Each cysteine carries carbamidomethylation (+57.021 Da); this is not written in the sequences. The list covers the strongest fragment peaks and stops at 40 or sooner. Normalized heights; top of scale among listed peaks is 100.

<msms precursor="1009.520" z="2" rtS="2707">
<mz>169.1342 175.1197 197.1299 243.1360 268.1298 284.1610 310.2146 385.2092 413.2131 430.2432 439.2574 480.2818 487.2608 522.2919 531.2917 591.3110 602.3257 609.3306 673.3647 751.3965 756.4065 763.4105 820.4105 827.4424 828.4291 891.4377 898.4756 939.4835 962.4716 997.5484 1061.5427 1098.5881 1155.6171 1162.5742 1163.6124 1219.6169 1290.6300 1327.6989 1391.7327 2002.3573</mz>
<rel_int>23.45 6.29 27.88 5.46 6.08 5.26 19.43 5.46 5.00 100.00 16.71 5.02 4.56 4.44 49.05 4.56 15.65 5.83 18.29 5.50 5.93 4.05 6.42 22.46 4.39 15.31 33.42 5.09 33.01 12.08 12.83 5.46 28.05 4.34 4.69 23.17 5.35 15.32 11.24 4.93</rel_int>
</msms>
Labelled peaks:
mz,ion
175.1197,y1
430.2432,y4
531.2917,y5
602.3257,y6
673.3647,y7
820.4105,y8
891.4377,y9
962.4716,y10
1061.5427,y11
1162.5742,y12
1219.6169,y13
1290.6300,y14
385.2092,b4
413.2131,y4-NH3
756.4065,y8-CH4SO
827.4424,y9-CH4SO
898.4756,y10-CH4SO
997.5484,y11-CH4SO
1098.5881,y12-CH4SO
1155.6171,y13-CH4SO
1327.6989,y15-CH4SO
268.1298,b3-H2O
480.2818,b5-H2O
609.3306,b6-H2O
939.4835,b10-H2O
169.1342,int. PV-CO
197.1299,int. PV
243.1360,int. LE
284.1610,int. SPV
310.2146,int. PVL
439.2574,int. PVLE
Peptide candidates: {"TSPVLETAGTVAAM(ox)AATPSAR": 0.99}
Bond coverage: 13 of 20
Species: Homo sapiens

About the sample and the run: The sample originates from Homo sapiens. Which fragmentation method? HCD.